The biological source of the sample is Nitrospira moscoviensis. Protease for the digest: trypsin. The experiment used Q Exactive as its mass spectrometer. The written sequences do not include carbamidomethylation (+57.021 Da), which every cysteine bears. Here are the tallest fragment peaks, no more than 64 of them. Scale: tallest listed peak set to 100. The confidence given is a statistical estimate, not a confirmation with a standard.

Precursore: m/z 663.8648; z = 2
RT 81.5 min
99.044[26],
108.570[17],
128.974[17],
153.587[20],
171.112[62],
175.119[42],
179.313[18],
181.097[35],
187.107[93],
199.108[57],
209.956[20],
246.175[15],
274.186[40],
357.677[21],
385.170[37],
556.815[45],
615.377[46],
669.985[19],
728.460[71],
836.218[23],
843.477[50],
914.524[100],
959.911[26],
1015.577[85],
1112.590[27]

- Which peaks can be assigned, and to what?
  int(PT-CO) = 171.112 | y1 = 175.119 | int(PT-H2O) = 181.097 | a2 = 187.107 | int(PT) = 199.108 | y2 = 274.186 | int(PTAD) = 385.170 | y10^2+ = 556.815 | y5 = 615.377 | y6 = 728.460 | y7 = 843.477 | y8 = 914.524 | y9 = 1015.577

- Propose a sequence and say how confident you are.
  {"DVPTADLVELVR": "99%"}

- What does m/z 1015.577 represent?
  Peak at m/z 1015.577, assigned y9: the last 9 residues (TADLVELVR), charge 1+.